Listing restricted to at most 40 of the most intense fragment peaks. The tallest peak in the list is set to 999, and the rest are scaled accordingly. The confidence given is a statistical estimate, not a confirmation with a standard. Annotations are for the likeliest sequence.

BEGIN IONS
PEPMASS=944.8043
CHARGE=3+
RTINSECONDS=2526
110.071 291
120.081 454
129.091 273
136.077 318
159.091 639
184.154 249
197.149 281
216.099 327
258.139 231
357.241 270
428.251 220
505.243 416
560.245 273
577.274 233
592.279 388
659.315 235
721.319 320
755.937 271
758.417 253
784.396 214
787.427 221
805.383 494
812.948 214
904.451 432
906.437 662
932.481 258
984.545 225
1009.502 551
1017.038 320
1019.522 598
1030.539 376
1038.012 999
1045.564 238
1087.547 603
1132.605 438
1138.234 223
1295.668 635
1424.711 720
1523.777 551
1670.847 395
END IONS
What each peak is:
505.243  y4+
592.279  y5+ +S
721.319  y6+ +E
906.437  y7+ +K[+57.0215]
1019.522  y8+ +I
1132.605  y9+ +L
1295.668  y10+ +Y
1424.711  y11+ +E
1523.777  y12+ +V
1670.847  y13+ +F
1009.502  y16++ +PSY
1038.012  y17++ +G
1087.547  y18++ +V
560.245  b5+
659.315  b6+ +V
216.099  SQ internal
428.251  IK[+57.0215]E internal
120.081  F immonium
136.077  Y immonium
159.091  W immonium
Peptide: ASSQWVVGPSYFVEYLIK[+57.0215]ESPC[+57.0215]TK
Confidence: probable
Theoretical neutral mass: 2831.3840 Da | Precursor error: +2.5 ppm | Bond coverage: 14 of 23 | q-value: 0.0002 | From protein: Fetuin-B (FETUB, Q9UGM5) | Protein positions: 195-218 | Species: Homo sapiens | Order taken from the database: A1-W5, P9-Y11, P21-K24

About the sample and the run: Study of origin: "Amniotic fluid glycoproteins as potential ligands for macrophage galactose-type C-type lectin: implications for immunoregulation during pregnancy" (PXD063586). Species of origin: Homo sapiens. The sample: material: amniotic fluid. Cleavage enzyme: trypsin. MS/MS acquired on Orbitrap Exploris 480.